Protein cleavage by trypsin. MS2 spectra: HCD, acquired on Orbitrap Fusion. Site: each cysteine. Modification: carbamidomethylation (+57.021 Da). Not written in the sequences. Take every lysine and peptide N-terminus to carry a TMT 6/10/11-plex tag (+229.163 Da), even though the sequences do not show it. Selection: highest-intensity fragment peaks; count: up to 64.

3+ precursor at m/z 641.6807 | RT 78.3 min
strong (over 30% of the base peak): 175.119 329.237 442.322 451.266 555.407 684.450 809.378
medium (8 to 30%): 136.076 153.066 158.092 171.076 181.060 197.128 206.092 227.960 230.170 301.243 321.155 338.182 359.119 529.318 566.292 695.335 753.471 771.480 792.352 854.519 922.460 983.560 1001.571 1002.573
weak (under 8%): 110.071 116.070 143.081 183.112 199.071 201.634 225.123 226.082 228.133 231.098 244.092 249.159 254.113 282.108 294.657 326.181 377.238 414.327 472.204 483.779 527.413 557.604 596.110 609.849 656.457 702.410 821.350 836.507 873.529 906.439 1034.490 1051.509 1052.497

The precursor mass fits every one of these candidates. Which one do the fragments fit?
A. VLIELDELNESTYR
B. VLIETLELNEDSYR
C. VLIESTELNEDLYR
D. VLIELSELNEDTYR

C (VLIESTELNEDLYR). Ion matches (b and y): 6 for A, 6 for B, 14 for C and 6 for D.

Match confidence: very strong, 99%
Interpreted peaks:
136.076: imm Y
158.092: y1-NH3
175.119: y1
226.082: NE-H2O internal
228.133: LN internal
230.170: tag ion
231.098: TE internal
244.092: NE internal
301.243: a1
321.155: y2-NH3
329.237: b1
338.182: y2
359.119: NED internal
414.327: a2
442.322: b2
451.266: y3
472.204: LNED internal
527.413: a3
555.407: b3
566.292: y4
656.457: a4
684.450: b4
695.335: y5
753.471: b5-H2O
771.480: b5
792.352: y6-NH3
809.378: y6
854.519: b6-H2O
922.460: y7
983.560: b7-H2O
1001.571: b7
1051.509: y8